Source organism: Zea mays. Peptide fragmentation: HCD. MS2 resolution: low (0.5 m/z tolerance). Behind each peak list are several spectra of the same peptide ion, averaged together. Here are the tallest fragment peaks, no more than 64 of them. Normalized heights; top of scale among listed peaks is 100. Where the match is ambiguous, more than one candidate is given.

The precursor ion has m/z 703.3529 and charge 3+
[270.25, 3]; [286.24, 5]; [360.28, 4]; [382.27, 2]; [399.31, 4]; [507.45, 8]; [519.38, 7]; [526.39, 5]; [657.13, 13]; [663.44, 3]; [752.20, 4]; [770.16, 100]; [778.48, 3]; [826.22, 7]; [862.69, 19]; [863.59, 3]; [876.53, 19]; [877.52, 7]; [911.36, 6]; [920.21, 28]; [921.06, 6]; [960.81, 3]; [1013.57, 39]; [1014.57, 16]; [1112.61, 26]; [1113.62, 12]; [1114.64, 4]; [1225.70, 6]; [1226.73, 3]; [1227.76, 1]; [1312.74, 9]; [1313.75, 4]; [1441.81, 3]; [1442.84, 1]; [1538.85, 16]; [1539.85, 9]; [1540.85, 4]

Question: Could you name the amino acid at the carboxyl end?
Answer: Arginine [R].

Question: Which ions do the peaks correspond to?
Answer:
y13++	770.16
y8	1013.57
y16++	920.21
y9	1112.61
y7	876.53
y15++	862.69
y13	1538.85
y8 13C	1014.57
y11++	657.13
y9 13C	1113.62
y11	1312.74
y13 13C	1539.85
y8++	507.45
y4	519.38
y7 13C	877.52
y10	1225.70
y11 13C	1313.75
b3	270.25
y10 13C	1226.73
y12	1441.81
b8-H2O	778.48

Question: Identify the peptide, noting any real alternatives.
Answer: VAVDGQPESIVHDIENMVR (confident)

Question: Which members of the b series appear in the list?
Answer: b3.

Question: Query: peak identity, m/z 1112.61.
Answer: m/z 1112.61 corresponds to y9, i.e. the last 9 residues (VHDIENMVR), charge 1+.